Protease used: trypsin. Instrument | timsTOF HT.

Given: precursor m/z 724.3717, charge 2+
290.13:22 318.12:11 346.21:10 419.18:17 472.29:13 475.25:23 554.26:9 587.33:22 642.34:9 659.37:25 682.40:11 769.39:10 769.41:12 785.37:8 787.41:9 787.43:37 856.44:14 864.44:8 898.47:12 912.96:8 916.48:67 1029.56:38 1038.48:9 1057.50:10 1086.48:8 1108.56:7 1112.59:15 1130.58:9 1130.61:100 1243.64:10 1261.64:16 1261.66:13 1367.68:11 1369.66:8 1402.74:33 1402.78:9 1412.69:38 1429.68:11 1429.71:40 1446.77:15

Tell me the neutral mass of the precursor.
1446.729 Da, from (m/z − 1.00728) × 2.

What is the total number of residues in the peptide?
Length: 12 residues.

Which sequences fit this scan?
WMTIEQALEAQK, 99%

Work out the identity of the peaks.
- y_10, 1130.61
- y_8, 916.48
- y_9, 1029.56
- y_7, 787.43
- y_6, 659.37
- y_4, 475.25
- a_2, 290.13
- b_3, 419.18
- y_11, 1261.64
- y_10-H2O, 1112.59
- y_7-H2O, 769.41
- y_8-H2O, 898.47
- b_2, 318.12
- y_3, 346.21
- y_11-H2O, 1243.64
- y_6-NH3, 642.34

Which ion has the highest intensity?
At m/z 1130.61: y_10, corresponding to the last 10 residues (TIEQALEAQK), charge 1+.

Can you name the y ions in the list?
y3, y4, y6, y7, y8, y9, y10 and y11.

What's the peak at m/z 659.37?
The peak at m/z 659.37 comes from y_6, that is, the last 6 residues (ALEAQK), charge 1+.